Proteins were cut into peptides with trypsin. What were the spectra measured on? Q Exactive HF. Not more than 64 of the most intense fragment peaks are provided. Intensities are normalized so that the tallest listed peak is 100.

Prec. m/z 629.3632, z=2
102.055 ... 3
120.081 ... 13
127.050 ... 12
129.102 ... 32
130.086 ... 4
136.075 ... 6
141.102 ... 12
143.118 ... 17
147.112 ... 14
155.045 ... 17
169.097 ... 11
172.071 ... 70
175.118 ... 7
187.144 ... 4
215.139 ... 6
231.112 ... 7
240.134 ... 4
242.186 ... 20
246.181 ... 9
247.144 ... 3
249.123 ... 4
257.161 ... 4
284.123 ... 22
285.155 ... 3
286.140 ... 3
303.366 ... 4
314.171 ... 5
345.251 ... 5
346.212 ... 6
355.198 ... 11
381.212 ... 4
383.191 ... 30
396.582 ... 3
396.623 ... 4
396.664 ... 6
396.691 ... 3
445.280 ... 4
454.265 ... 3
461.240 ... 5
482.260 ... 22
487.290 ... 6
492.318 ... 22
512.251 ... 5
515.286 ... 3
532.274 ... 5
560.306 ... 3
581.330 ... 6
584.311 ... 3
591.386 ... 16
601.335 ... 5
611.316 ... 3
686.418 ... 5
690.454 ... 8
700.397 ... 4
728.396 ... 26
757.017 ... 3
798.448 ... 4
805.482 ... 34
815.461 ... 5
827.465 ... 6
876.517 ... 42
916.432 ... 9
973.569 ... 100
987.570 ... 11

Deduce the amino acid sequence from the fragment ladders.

Precursor m/z 629.3632 at 2+ works out to 1256.712 Da neutral mass.

y ions: C-terminus first, starting mass water plus a proton (19.018):
y1 147.112: +128.094 = K
y2 246.181: +99.069 = V
y3 345.251: +99.070 = V
y4 492.318: +147.067 = F
y5 591.386: +99.068 = V
y6 690.454: +99.068 = V
y7 805.482: +115.028 = D
y8 876.517: +71.035 = A
y9 973.569: +97.052 = P
From the end of the y ladder to the whole peptide (MH+): 284.15 = a gap (could be Q + R, in either order)

b ladder from the N-terminus, baseline proton = 1.007:
b2 172.071: +171.064 = a gap (could be G + N, in either order)
b3 285.155: +113.084 = L/I

What the steps support is {171.064}LPADVVFVVK; they leave the rest open. I and L are not distinguished.

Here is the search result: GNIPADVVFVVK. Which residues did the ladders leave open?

GN weighs 171.064, for the gap of 171.064.
The peptide's calculated mass is 1256.713 Da.

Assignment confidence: 0.99
Ion assignments: 147.112 y1 | 246.181 y2 | 345.251 y3 | 492.318 y4 | 591.386 y5 | 690.454 y6 | 805.482 y7 | 876.517 y8 | 973.569 y9 | 487.290 y9^2+ | 172.071 b2 | 285.155 b3 | 129.102 y1-H2O | 130.086 y1-NH3 | 155.045 b2-NH3 | 257.161 a3 | 141.102 internal PA-CO | 169.097 internal PA | 247.144 internal VF | 284.123 internal PAD | 286.140 internal ADV | 314.171 internal DVV | 346.212 internal VVF | 383.191 internal PADV | 445.280 internal VVFV | 461.240 internal DVVF | 482.260 internal PADVV | 120.081 F immonium